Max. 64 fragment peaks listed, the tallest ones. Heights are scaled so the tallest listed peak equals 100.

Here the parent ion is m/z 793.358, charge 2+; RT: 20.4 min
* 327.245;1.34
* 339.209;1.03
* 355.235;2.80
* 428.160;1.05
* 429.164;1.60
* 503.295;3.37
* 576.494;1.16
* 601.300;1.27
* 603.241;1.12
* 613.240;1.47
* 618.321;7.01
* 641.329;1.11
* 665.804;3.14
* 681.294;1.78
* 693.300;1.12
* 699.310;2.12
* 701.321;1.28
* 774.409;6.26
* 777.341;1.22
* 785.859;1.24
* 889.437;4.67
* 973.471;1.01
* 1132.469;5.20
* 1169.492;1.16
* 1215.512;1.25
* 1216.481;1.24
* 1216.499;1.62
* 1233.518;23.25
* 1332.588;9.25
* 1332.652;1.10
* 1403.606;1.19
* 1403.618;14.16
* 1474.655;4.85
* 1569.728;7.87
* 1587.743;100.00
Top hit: NAALY(ph)TGSSDHTIR 0.60
Fragment matches: 641.329 y5; 973.471 y9; 1216.499 y10; 613.240 b5

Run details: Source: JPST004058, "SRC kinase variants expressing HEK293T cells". Taxonomy: Homo sapiens. Experimental condition: strain: HEK293T; material: cell lysate; extract: TiO2 phosphopeptide enrichment. enzyme=trypsin.